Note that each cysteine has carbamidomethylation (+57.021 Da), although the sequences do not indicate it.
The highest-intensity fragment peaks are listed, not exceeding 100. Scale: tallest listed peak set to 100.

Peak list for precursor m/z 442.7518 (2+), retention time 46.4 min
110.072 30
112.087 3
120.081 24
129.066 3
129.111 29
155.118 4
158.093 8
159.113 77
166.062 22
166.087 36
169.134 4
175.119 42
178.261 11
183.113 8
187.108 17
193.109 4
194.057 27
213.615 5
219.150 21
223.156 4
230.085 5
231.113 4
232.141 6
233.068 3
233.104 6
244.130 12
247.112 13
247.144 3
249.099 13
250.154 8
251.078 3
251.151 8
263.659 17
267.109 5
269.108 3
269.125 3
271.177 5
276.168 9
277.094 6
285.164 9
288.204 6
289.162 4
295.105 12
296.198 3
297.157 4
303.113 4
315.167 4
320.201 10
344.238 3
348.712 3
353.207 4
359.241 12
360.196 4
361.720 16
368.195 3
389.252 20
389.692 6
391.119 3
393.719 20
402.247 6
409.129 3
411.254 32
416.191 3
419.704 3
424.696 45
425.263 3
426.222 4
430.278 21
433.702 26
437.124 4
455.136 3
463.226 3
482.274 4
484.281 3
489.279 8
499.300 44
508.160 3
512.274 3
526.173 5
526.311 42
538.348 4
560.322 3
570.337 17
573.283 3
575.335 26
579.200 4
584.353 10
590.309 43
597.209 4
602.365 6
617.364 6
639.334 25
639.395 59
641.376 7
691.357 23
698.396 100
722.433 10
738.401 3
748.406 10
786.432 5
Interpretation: SVGAAPGIGR
Certainty: 0.99
Lower-ranked matches: none found
PTMs: none
Explained intensity: 28%
Bonds covered: 7 of 9
From protein: Plasmid partitioning protein RepBe (repBe, Q2JZZ1)
Organism: Rhizobium etli
Residues whose order the peaks leave open: S1-V2, G7-I8
Annotation:
m/z 112.087: imm(R-NH3)
m/z 158.093: y1-NH3+
m/z 159.113: a2+
m/z 175.119: y1+
m/z 187.108: b2+
m/z 232.141: y2+
m/z 244.130: b3+
m/z 250.154: y5++
m/z 297.157: b4-H2O+
m/z 315.167: b4+
m/z 368.195: b5-H2O+
m/z 402.247: y4+
m/z 482.274: y5-NH3+
m/z 499.300: y5+
m/z 570.337: y6+
m/z 641.376: y7+
m/z 698.396: y8+
Probable co-eluting peptide: VM(+15.99)LHLTR, charge 2, m/z 443.25; its peaks: b2+ 247.112, y2+ 276.168, b3+ 360.196, y3+ 389.252, y4+ 526.311, y5+ 639.395, y6+ 786.432

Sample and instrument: The sample under study is from Rhizobium etli CFN 42. Recorded for this sample: strain: CFN42; material: free-living cells; setting: free-living culture; time: 6 h growth; medium: minimal medium with ammonium chloride and succinate. Proteins were digested with trypsin. Which instrument and fragmentation? LTQ and HCD.